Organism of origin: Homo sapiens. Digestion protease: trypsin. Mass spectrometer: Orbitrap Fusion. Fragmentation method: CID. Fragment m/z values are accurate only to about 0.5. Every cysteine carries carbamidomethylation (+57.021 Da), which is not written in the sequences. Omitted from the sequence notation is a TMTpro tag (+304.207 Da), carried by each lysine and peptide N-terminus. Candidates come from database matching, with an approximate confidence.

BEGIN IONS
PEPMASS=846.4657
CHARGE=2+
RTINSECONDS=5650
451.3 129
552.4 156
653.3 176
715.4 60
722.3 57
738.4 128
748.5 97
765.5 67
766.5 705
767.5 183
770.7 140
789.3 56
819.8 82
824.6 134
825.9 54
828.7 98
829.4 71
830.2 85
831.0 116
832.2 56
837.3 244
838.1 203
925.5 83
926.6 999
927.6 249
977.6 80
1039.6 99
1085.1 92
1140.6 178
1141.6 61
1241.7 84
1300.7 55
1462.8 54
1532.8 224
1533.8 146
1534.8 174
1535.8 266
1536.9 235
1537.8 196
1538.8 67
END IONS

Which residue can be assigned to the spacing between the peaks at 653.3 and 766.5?
It works out to 113.2, which fits leucine or isoleucine (L/I) (residue mass 113.1).

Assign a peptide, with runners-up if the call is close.
  SCTLPNYTK: 0.99

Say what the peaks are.
  451.3 y1+
  715.4 y3+
  926.6 y5+
  1039.6 y6+
  1300.7 y8+
  653.3 b3+
  766.5 b4+
  977.6 b6+
  1241.7 b8+
  748.5 b4-H2O+
  738.4 a4+
  552.4 y2+ or b2+
  1140.6 b7+ or y7+
  837.3 prec-H2O++
  767.5 b4+ isotope
  927.6 y5+ isotope

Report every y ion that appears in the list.
y1, y3, y5, y6 and y8.

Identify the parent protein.
Structural maintenance of chromosomes flexible hinge domain-containing protein 1 (SMCHD1, A6NHR9), residues 1709 to 1717.

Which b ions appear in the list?
b3, b4, b6 and b8.